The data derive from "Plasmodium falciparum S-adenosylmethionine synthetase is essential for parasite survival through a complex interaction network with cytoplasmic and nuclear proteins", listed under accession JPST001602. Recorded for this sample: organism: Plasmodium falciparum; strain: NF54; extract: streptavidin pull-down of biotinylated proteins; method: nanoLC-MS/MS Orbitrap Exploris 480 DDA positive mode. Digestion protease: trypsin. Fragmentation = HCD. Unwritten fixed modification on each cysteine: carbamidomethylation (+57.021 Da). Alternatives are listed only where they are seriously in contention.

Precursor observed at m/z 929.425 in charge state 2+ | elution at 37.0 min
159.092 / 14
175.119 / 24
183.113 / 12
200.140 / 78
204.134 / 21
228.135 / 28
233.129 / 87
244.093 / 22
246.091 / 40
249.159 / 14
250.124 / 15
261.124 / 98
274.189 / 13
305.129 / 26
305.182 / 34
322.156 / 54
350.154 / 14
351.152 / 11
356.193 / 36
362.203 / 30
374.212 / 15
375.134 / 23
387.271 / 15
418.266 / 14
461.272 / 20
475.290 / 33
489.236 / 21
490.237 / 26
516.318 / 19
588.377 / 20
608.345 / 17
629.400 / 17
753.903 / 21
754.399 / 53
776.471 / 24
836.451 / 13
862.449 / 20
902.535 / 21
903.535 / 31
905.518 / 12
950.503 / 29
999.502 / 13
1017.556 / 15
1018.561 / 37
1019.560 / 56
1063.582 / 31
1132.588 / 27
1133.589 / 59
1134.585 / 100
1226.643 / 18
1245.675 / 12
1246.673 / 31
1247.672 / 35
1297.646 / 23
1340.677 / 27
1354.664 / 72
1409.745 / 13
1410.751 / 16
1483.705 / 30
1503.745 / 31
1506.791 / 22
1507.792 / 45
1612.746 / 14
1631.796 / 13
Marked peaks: 175.119 = y1 | 246.091 = b2 | 274.189 = y2 | 375.134 = b3 | 387.271 = y3 | 516.318 = y4 | 629.400 = y5 | 776.471 = y6 | 905.518 = y7 | 1019.560 = y8 | 1134.585 = y9 | 1297.646 = y10 | 1354.664 = y11 | 1483.705 = y12 | 1612.746 = y13
Best match: MNEEGYDNEFLELVR (very high, 99%)
Mods: none
Formula: C80H120N20O29S
Calculated monoisotopic mass: 1856.8251 Da
Measured neutral mass: 1856.835 Da
Stretches of unproven order: M1-N2
Looks chimeric with: NIQYNYINDLFVTNK/2 at m/z 929.97, with 228.135 = b2 | 356.193 = b3 | 362.203 = y3 | 461.272 = y4 | 608.345 = y5 | 836.451 = y7 | 950.503 = y8 | 1063.582 = y9 | 1226.643 = y10 | 1503.745 = y12